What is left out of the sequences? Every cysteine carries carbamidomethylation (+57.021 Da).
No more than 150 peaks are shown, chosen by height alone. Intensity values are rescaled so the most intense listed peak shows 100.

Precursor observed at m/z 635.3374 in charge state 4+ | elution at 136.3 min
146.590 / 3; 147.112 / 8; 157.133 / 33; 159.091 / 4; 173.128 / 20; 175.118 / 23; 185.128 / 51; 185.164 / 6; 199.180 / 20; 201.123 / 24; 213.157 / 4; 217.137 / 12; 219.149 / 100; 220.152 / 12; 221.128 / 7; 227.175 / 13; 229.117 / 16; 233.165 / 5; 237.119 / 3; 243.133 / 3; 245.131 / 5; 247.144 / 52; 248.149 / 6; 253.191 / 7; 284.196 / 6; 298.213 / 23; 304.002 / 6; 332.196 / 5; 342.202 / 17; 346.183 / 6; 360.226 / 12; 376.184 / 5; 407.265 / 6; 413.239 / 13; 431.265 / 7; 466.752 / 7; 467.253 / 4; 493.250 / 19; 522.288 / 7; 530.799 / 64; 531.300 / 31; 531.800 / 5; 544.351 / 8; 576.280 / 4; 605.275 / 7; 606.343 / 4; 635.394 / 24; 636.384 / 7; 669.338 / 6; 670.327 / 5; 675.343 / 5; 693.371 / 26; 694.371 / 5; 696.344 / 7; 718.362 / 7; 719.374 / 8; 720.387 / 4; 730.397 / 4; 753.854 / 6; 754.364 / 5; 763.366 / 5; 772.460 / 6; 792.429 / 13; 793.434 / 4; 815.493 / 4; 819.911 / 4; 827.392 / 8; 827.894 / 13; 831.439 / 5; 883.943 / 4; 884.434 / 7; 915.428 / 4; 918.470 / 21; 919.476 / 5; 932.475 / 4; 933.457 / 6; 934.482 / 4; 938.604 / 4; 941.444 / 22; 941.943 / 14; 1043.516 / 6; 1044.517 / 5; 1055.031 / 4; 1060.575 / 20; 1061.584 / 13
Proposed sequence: FVLALLDLFDSEDPRERDFLK (0.99)
Elemental formula: C117H180N28O35 | Mass error: +1.5 ppm | Bonds covered: 13 of 20 | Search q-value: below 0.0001 | Source protein: Serine/threonine-protein phosphatase 2A 56 kDa regulatory subunit delta isoform (PPP2R5D, Q14738) | Location: 239-259 | Stretches of unproven order: F1-V2, S11-D13, P14-R17, F19-L20
Fragment annotation:
219.149  a2
530.799  y8^2
247.144  b2
531.300  y8^2 13C
298.213  internal LAL
941.444  y15^2
1060.575  y8
342.202  internal LLD
941.943  y15^2 13C
413.239  internal ALLD
827.894  y13^2 13C
1061.584  y8 13C
220.152  a2 13C
360.226  b3
827.392  y13^2
544.351  b5
147.112  y1
696.344  y11^2
431.265  b4
522.288  y4
753.854  y12^2
248.149  b2 13C
407.265  y3
772.460  b7
284.196  internal VLA
376.184  internal DLF
531.800  y8^2 13C2
883.943  y14^2

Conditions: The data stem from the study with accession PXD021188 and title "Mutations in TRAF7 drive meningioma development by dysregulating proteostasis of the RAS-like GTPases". This sample is of Homo sapiens origin. Experimental condition: material: primary meningeal cells; extract: tryptic digest, total proteome. The protease used was trypsin. The experiment used Q Exactive HF as its mass spectrometer.